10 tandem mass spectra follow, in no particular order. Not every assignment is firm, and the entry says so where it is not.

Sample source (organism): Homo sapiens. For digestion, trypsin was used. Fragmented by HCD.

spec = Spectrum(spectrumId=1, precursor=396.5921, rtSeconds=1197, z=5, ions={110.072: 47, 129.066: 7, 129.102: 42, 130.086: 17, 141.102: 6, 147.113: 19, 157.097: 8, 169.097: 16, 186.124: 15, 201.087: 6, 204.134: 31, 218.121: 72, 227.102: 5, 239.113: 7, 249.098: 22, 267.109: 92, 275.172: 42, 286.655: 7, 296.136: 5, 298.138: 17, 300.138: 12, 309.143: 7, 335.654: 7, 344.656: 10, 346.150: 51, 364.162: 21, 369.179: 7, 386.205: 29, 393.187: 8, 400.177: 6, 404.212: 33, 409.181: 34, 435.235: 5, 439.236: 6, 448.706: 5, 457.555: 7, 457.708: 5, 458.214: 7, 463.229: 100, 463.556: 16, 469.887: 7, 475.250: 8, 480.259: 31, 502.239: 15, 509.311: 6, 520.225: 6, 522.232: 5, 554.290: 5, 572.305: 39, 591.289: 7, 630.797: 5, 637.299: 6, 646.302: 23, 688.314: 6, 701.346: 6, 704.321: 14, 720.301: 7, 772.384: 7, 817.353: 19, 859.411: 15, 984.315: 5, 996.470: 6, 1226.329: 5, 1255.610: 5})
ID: HEPVQPSAHHSAEPAEAGK 99%
Bond coverage: 16 of 18 | Order not shown by the fragments: S7-H9
What each peak is: b4+ at 463.23 | b2+ at 267.11 | b3-H2O+ at 346.15 | Imm-H at 110.07 | y3+ at 275.17 | y1-H2O+ at 129.10 | y6+ at 572.31 | y4+ at 404.21 | y2+ at 204.13 | y4-H2O+ at 386.21 | y13++ at 646.30 | b2-H2O+ at 249.10 | b3+ at 364.16 | y1+ at 147.11 | internal AEP at 298.14 | y1-NH3+ at 130.09 | internal PA at 169.10 | y14+++ at 463.56 | y9+ at 859.41 | y2-H2O+ at 186.12 | b14+++ at 502.24 | b13++ at 704.32 | precursor-NH3^5 at 393.19 | y5+ at 475.25 | b13+++ at 469.89 | internal AG at 129.07 | y18^5 at 369.18 | y8+ at 772.38 | b5+ at 591.29 | a2+ at 239.11 | y6++ at 286.66 | internal AE at 201.09 | y10+ at 996.47 | y13-H2O++ at 637.30 | internal PA-CO at 141.10 | y7+ at 701.35 | y6-H2O+ at 554.29 | b12-H2O++ at 630.80 | a4+ at 435.24 | internal EP at 227.10 | internal SAH at 296.14

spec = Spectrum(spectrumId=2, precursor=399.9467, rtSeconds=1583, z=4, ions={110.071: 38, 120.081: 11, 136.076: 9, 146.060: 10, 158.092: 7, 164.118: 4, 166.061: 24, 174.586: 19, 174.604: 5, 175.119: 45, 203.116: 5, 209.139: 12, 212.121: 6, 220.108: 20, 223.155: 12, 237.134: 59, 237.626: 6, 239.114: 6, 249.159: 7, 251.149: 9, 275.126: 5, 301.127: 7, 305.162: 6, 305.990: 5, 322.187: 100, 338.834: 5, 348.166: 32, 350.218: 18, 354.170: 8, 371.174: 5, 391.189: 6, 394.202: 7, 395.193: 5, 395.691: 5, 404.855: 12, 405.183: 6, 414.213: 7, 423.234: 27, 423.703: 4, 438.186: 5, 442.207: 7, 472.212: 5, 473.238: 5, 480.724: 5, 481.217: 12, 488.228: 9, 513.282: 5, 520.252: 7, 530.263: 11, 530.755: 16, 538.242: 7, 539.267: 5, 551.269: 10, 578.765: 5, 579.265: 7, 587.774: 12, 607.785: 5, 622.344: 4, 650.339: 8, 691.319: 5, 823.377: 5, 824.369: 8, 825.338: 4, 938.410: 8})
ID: VHIYHHTGN(+0.98)NTFR 50%; else VHIYHHTGNN(+0.98)TFR 50%
Too few site-determining ions to place the modification firmly.
What each peak is (top candidate): y2+ at 322.19 | b2+ at 237.13 | y1+ at 175.12 | Imm-H at 110.07 | y3+ at 423.23 | b3+ at 350.22 | b9++ at 530.76 | internal HI-CO at 223.16 | b10++ at 587.77 | a2+ at 209.14 | Imm-F at 120.08 | internal HIYH at 551.27 | internal HI at 251.15 | Imm-Y at 136.08 | b5+ at 650.34 | b9+++ at 354.17 | y1-NH3+ at 158.09 | b6++ at 394.20 | y4-NH3+ at 520.25 | internal HIY at 414.21 | internal YH at 301.13 | y3++ at 212.12 | y2-NH3+ at 305.16 | internal HT at 239.11 | b8++ at 473.24 | y6-H2O+ at 691.32 | internal HH at 275.13 | precursor-NH3++++ at 395.69 | y3-H2O++ at 203.12 | b4+ at 513.28 | b10-H2O++ at 578.77 | internal YHH at 438.19 | a5+ at 622.34

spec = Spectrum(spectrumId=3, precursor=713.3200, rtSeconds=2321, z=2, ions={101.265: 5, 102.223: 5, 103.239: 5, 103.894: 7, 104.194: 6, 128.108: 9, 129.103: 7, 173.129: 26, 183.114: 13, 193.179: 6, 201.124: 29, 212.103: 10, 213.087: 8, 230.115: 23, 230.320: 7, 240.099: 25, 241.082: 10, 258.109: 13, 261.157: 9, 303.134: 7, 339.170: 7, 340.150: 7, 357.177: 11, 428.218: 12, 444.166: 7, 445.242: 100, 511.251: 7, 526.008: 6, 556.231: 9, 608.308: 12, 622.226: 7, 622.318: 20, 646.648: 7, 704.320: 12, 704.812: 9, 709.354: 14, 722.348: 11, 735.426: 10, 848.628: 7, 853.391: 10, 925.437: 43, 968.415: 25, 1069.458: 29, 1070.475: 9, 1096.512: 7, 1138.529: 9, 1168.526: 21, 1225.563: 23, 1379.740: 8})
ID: QEVTDMNYPSNK 99%
Bond coverage: 8 of 11 | Order not shown by the fragments: Q1-E2, P9-S10, N11-K12
What each peak is: y4+ at 445.24 | internal VT at 201.12 | y9+ at 1069.46 | internal VT-CO at 173.13 | b2-H2O+ at 240.10 | y8+ at 968.42 | a2+ at 230.12 | y10+ at 1168.53 | b2+ at 258.11 | internal VT-H2O at 183.11 | precursor-H2O++ at 704.32 | y5+ at 608.31 | y4-NH3+ at 428.22 | y6+ at 722.35 | b3+ at 357.18 | b2-NH3+ at 241.08 | y7+ at 853.39 | precursor-NH3++ at 704.81 | b5-NH3+ at 556.23 | y2+ at 261.16 | b3-NH3+ at 340.15 | y1-H2O+ at 129.10 | b3-H2O+ at 339.17

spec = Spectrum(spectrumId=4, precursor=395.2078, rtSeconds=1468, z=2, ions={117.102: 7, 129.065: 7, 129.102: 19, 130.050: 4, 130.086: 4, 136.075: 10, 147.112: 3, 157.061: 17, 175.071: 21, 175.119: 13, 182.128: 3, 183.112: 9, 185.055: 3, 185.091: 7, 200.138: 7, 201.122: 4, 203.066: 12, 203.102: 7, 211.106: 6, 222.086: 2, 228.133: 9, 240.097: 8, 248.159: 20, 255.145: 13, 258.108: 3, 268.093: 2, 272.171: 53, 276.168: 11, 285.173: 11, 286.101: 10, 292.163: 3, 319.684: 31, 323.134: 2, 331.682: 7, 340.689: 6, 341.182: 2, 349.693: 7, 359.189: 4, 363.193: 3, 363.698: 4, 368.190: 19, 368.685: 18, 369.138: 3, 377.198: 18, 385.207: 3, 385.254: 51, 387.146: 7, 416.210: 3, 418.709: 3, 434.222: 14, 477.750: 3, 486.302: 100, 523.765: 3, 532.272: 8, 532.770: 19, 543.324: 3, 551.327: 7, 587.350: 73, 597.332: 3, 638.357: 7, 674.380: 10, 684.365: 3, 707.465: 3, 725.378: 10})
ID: N(+0.98)STTLPR 99%
Bond coverage: 6 of 6 | Order not shown by the fragments: none
What each peak is: y4+ at 486.30 | y5+ at 587.35 | y2+ at 272.17 | y3+ at 385.25 | a2+ at 175.07 | y2-NH3+ at 255.15 | y1+ at 175.12 | b2+ at 203.07 | y5-H2O++ at 285.17 | b3-H2O+ at 286.10 | y6+ at 674.38 | internal TT-H2O at 185.09 | b4-H2O+ at 387.15 | internal TT at 203.10 | b2-H2O+ at 185.06

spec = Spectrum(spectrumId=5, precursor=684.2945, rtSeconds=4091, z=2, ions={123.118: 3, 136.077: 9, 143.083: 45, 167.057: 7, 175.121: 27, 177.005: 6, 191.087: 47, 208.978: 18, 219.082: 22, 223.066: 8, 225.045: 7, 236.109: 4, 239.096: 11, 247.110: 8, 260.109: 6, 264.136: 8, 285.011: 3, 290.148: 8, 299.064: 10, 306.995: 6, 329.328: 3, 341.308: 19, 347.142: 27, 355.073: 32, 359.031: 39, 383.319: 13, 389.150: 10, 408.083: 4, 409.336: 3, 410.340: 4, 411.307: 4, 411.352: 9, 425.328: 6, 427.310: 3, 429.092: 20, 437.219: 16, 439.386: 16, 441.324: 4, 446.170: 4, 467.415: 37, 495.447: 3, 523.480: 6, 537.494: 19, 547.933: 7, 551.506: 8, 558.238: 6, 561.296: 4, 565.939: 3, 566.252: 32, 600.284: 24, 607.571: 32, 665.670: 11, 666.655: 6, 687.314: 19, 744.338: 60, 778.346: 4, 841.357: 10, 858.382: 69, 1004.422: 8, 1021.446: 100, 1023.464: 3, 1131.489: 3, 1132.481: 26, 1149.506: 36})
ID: SMQYNGSYFDR 99%
Bond coverage: 9 of 10 | Order not shown by the fragments: S1-M2
What each peak is: y8+ at 1021.45 | y7+ at 858.38 | y6+ at 744.34 | a2+ at 191.09 | y9+ at 1149.51 | y9-H2O++ at 566.25 | b3+ at 347.14 | y1+ at 175.12 | y9-NH3+ at 1132.48 | y4+ at 600.28 | b2+ at 219.08 | y5+ at 687.31 | y3+ at 437.22 | y7-NH3+ at 841.36 | Imm-Y at 136.08 | y2+ at 290.15 | y8-NH3+ at 1004.42 | internal MQ at 260.11 | y9-H2O+ at 1131.49

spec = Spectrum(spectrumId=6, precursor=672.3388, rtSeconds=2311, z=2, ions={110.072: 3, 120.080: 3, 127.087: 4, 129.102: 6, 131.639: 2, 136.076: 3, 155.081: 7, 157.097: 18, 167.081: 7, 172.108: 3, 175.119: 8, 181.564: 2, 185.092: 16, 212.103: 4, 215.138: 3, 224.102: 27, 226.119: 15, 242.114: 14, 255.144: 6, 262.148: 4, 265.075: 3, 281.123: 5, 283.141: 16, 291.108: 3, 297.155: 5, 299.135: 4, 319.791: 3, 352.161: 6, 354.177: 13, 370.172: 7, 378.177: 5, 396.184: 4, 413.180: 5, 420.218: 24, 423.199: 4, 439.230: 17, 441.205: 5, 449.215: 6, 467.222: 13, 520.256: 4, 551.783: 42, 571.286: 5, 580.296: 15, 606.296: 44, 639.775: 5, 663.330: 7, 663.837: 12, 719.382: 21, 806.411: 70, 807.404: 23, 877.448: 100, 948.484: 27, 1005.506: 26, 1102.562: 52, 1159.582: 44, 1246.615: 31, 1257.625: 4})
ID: PSGPGAASLWSASR 99%
Bond coverage: 12 of 13 | Order not shown by the fragments: S11-A12
What each peak is: y8+ at 877.45 | y7+ at 806.41 | y11+ at 1102.56 | y12+ at 1159.58 | y5+ at 606.30 | y11++ at 551.78 | y13+ at 1246.62 | b3-H2O+ at 224.10 | y9+ at 948.48 | y10+ at 1005.51 | y4+ at 420.22 | y6+ at 719.38 | a2+ at 157.10 | y8++ at 439.23 | internal GPGA at 283.14 | b2+ at 185.09 | y12++ at 580.30 | internal PGA at 226.12 | b3+ at 242.11 | b6+ at 467.22 | precursor-H2O++ 13C at 663.84 | y1+ at 175.12 | precursor-H2O++ at 663.33 | internal GP at 155.08 | b2-H2O+ at 167.08 | b6-H2O+ at 449.22 | internal PGAA at 297.16 | b5-H2O+ at 378.18 | y12-H2O++ at 571.29 | internal GP-CO at 127.09 | b5+ at 396.18 | b7-H2O+ at 520.26 | y2+ at 262.15 | internal SGPG at 299.14 | internal GPG at 212.10

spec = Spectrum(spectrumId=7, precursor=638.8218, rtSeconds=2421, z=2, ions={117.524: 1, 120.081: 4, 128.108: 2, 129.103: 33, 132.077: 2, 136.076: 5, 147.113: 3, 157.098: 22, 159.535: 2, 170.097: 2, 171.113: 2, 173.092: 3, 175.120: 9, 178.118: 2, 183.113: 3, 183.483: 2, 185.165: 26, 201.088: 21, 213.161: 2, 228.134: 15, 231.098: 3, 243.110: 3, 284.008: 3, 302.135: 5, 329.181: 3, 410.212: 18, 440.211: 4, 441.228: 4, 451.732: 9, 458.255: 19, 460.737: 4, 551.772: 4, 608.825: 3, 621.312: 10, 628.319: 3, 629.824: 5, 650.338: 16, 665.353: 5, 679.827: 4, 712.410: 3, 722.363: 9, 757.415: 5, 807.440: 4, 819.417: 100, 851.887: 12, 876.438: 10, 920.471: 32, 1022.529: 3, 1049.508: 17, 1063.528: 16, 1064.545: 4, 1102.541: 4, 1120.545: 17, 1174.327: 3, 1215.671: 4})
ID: GVAETPTYPWR 99%
Bond coverage: 8 of 10 | Order not shown by the fragments: G1-V2, P9-W10
What each peak is: y6+ at 819.42 | a2+ at 129.10 | y7+ at 920.47 | b2+ at 157.10 | internal AE at 201.09 | y3+ at 458.26 | y6++ at 410.21 | y9+ at 1120.55 | y8+ at 1049.51 | b3+ at 228.13 | y4+ at 621.31 | y1+ at 175.12 | y7-H2O++ at 451.73 | y5+ at 722.36 | internal AET at 302.14 | precursor-H2O++ at 629.82 | Imm-Y at 136.08 | b5-H2O+ at 440.21 | y9-H2O++ at 551.77 | y7++ at 460.74 | y3-NH3+ at 441.23 | internal AE-CO at 173.09 | internal ET at 231.10 | internal VA at 171.11

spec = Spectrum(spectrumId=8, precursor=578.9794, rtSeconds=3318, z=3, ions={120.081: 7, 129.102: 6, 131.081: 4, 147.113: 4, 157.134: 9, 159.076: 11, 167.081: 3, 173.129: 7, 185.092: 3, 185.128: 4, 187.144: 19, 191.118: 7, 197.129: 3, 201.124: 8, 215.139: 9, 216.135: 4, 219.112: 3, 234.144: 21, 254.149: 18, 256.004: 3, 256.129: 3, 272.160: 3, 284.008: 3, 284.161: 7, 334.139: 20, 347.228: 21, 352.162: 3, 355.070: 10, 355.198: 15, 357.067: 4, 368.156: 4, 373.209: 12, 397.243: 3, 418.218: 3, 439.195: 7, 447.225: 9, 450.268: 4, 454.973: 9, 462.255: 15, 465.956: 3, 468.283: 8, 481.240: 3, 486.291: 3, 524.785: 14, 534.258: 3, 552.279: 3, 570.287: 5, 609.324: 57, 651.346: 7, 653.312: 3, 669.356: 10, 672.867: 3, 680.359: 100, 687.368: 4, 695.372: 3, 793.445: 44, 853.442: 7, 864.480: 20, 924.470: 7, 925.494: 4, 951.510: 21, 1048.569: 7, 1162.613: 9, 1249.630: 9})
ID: ASLTLSGGPSALAFDLSK 99%
Bond coverage: 15 of 17 | Order not shown by the fragments: A1-S2
What each peak is: y6+ at 680.36 | y5+ at 609.32 | y7+ at 793.45 | y9+ at 951.51 | y3+ at 347.23 | y2+ at 234.14 | y8+ at 864.48 | internal AFD at 334.14 | internal LT-CO at 187.14 | b3-H2O+ at 254.15 | y4+ at 462.26 | b4-H2O+ at 355.20 | y10++ at 524.79 | b4+ at 373.21 | b2+ at 159.08 | b8-H2O+ at 669.36 | internal AL-CO at 157.13 | internal LT at 215.14 | y12+ at 1162.61 | y13+ at 1249.63 | internal LAFD at 447.23 | internal SL at 201.12 | b5-H2O+ at 468.28 | b11-H2O+ at 924.47 | y10+ at 1048.57 | b10-H2O+ at 853.44 | Imm-F at 120.08 | internal AF-CO at 191.12 | internal SL-CO at 173.13 | y1-H2O+ at 129.10 | y2-H2O+ at 216.14 | internal AL at 185.13 | y1+ at 147.11 | a2+ at 131.08 | b8+ at 687.37 | b3+ at 272.16 | internal PSA at 256.13 | internal PS-H2O at 167.08 | b5+ at 486.29 | internal LT-H2O at 197.13 | y14-H2O++ at 672.87 | internal AF at 219.11 | internal PS at 185.09

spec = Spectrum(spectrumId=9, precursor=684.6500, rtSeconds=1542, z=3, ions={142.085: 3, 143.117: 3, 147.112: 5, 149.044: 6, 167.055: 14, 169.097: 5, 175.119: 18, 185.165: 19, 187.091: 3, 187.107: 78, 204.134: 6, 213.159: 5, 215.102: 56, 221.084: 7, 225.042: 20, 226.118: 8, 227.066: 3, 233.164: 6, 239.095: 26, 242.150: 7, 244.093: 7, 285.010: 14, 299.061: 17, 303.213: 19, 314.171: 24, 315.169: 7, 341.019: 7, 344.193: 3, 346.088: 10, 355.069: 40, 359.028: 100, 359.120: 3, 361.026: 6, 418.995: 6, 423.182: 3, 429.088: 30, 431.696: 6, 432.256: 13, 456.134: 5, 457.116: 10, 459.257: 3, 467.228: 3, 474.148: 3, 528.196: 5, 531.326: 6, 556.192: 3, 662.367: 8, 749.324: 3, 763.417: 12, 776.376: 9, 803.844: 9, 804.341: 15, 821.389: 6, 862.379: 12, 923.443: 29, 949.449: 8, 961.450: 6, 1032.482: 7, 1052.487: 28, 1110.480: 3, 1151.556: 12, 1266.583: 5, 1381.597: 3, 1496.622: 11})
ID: DVVIQDDDVEC(+57.02)TMVEKR via the M+1 peak 80%; else DVVIQ(+0.98)DDDVEC(+57.02)TMVEKR 10%
The 1 Da shift has two readings: isotope or deamidation.
What each peak is (top candidate): a2+ at 187.11 | b2+ at 215.10 | y7+ at 923.44 | y8+ at 1052.49 | b3+ at 314.17 | y2+ at 303.21 | internal VI-CO at 185.17 | y1+ at 175.12 | y13-NH3++ at 804.34 | y3+ at 432.26 | y6+ at 763.42 | y9+ at 1151.56 | y12+ at 1496.62 | internal DDD at 346.09 | y13-H2O++ at 803.84 | y5+ at 662.37 | internal IQ at 242.15 | internal QD at 244.09 | y4+ at 531.33 | y10+ at 1266.58 | internal VI at 213.16 | y11+ at 1381.60 | internal QDDD at 474.15 | internal QDD at 359.12

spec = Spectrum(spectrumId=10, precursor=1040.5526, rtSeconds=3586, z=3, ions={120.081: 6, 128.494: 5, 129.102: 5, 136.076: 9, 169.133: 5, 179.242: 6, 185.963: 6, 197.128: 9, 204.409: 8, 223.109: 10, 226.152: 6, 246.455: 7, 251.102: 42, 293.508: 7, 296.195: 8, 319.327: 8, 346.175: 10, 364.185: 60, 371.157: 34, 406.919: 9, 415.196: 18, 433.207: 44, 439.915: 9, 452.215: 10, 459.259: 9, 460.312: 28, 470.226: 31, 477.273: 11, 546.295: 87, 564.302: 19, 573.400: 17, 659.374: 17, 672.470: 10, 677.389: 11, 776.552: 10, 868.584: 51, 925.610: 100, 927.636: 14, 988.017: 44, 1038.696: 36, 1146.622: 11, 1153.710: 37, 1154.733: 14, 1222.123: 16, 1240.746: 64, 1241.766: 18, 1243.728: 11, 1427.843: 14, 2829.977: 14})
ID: SYLLSLPTGDVPMDGM(+15.99)SVSDLGPVVLSLLK 50%; else SYLLSLPTGDVPM(+15.99)DGMSVSDLGPVVLSLLK 40%
Too few site-determining ions to place the modification firmly.
What each peak is (top candidate): y9+ at 925.61 | b5-H2O+ at 546.30 | y12+ at 1240.75 | b3+ at 364.19 | y8+ at 868.58 | b2+ at 251.10 | y11+ at 1153.71 | y10+ at 1038.70 | internal PTGD at 371.16 | internal PTGDV at 470.23 | y4+ at 460.31 | b5+ at 564.30 | y5+ at 573.40 | b6-H2O+ at 659.37 | y24++ at 1222.12 | b6+ at 677.39 | b4+ at 477.27 | b11+ at 1146.62 | y6+ at 672.47 | b3-H2O+ at 346.18 | a2+ at 223.11 | Imm-Y at 136.08 | internal VP at 197.13 | b4-H2O+ at 459.26 | internal PVV at 296.20 | internal VP-CO at 169.13 | y1-H2O+ at 129.10